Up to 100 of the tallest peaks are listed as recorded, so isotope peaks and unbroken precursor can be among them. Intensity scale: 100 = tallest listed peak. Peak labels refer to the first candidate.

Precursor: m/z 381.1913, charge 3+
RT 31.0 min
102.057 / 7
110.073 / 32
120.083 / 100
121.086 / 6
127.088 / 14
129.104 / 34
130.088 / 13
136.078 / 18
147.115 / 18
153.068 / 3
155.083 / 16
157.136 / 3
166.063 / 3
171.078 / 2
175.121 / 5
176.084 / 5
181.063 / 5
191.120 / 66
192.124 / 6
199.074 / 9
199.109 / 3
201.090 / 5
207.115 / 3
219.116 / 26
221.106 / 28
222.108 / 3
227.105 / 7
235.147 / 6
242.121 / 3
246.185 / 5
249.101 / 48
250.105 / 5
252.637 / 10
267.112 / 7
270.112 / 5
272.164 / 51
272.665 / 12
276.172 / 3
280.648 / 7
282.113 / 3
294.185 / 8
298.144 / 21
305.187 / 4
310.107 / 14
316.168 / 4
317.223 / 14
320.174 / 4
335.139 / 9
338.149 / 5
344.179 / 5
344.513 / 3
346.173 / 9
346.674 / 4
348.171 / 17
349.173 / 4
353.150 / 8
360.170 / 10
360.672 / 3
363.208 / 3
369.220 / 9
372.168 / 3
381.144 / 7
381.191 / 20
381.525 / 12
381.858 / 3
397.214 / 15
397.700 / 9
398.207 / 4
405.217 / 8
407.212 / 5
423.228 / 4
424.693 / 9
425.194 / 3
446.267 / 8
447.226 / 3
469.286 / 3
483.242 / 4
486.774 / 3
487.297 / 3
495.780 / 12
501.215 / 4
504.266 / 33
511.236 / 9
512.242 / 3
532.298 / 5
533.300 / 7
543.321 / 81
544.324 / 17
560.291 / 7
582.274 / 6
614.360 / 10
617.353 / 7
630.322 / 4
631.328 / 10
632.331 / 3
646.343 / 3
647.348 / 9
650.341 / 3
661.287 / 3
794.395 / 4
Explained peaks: y1 (147.115), y2 (294.185), y3 (423.228), y4 (560.291), y4++ (280.648), y5 (631.328), y5++ (316.168), y6 (794.395), y6++ (397.700), y8+++ (344.179), b2 (249.101), b3 (348.171), b4 (511.236), b5 (582.274), b6++ (360.170), b7++ (424.693), y1-H2O (129.104), y1-NH3 (130.088), y2-H2O (276.172), y3-H2O (405.217), a2 (221.106), a3 (320.174), a4 (483.242), p+++ (381.191), int(AHE) (338.149), int(YAHE) (501.215), imm. E (102.057), imm. H (110.073), imm. F (120.083), imm. Y (136.078), imm. F iso1 (121.086), a2 iso1 (222.108), b2 iso1 (250.105), y8+++ iso1 (344.513), b3 iso1 (349.173), b6++ iso1 (360.672), p+++ iso1 (381.525), p+++ iso2 (381.858), b7++ iso1 (425.194), b4 iso1 (512.242), y5 iso1 (632.331)
Candidate sequences:
#1 [-17.0265]-QHVYAHEFK: 99%
Elemental formula: C54H72N14O14
Theoretical neutral mass: 1140.5352 Da
Mass error: +14.7 ppm
Cleavages seen: 8 of 8
Observed mass: 1140.552 Da
Residues the ladder does not order: none
Apparently also in the isolation window: FAPEAVK, charge 2, m/z 381.22; its peaks: b2 (219.116), y2 (246.185), y3 (317.223), y4 (446.267), y5 (543.321), y6 (614.360)

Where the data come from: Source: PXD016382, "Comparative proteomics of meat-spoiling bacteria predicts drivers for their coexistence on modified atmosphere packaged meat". Recorded for this sample: material: bacterial cells; medium: meat simulation medium; time: exponential growth phase. Enzyme used for proteolysis: trypsin. Peptides were fragmented with HCD and the spectra were recorded on Q Exactive HF-X.